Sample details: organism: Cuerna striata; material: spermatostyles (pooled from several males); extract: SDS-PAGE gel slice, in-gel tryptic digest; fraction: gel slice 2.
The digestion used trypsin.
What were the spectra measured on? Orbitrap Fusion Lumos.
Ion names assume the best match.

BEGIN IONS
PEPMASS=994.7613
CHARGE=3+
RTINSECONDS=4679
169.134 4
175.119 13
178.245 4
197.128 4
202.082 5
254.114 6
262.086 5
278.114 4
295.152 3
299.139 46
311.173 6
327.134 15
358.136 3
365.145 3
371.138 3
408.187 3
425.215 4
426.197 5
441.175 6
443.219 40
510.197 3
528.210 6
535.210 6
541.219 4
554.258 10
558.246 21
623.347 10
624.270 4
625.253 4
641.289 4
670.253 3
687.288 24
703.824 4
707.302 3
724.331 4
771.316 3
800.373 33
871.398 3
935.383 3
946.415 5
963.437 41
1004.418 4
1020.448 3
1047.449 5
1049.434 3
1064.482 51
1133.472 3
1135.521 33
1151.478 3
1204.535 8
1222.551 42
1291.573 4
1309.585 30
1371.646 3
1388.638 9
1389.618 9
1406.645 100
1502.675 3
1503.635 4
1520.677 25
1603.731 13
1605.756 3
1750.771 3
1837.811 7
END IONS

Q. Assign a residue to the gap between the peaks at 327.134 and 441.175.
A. A residue mass of 114.043, that of asparagine (N), matches the observed gap of 114.041.

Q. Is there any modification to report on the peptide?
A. Yes (oxidation on M12).

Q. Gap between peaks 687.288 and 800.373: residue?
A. Spacing 113.085 -> leucine or isoleucine (L/I), residue mass 113.084.

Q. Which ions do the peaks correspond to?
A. 175.119: y_1 +R, 443.219: y_3 +MH, 558.246: y_4 +D, 687.288: y_5 +E, 800.373: y_6 +L, 963.437: y_7 +Y, 1064.482: y_8 +T, 1135.521: y_9 +A, 1222.551: y_10 +S, 1309.585: y_11 +S, 1406.645: y_12 +P, 703.824: y_12²⁺, 1520.677: y_13 +N, 327.134: b_2 +YY, 441.175: b_3 +N, 528.210: b_4 +S, 724.331: b_6 +PV, 295.152: y_2-NH3, 541.219: y_4-NH3, 946.415: y_7-NH3, 1047.449: y_8-NH3, 1204.535: y_10-H2O, 1291.573: y_11-H2O, 1388.638: y_12-H2O, 1389.618: y_12-NH3, 1502.675: y_13-H2O, 1837.811: y_16-CH4SO, 510.197: b_4-H2O, 707.302: b_6-NH3, 935.383: b_8-NH3, 299.139: a_2, 169.134: internal PV-CO, 197.128: internal PV, 202.082: internal NS, 262.086: internal M[+15.9949]N, 278.114: internal YN, 311.173: internal PVN, 358.136: internal NNE, 365.145: internal YNS, 425.215: internal PVNN, 554.258: internal PVNNE, 641.289: internal PVNNES

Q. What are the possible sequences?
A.
1. YYNSPVNNESFM[+15.9949]NPSSATYLEDMHR | 99%

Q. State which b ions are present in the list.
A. b2, b3, b4 and b6.

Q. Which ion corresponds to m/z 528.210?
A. The peak at m/z 528.210 is assigned to b_4, which represents the first 4 residues (YYNS), charge 1+.

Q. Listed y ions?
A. y1, y3, y4, y5, y6, y7, y8, y9, y10, y11, y12 and y13.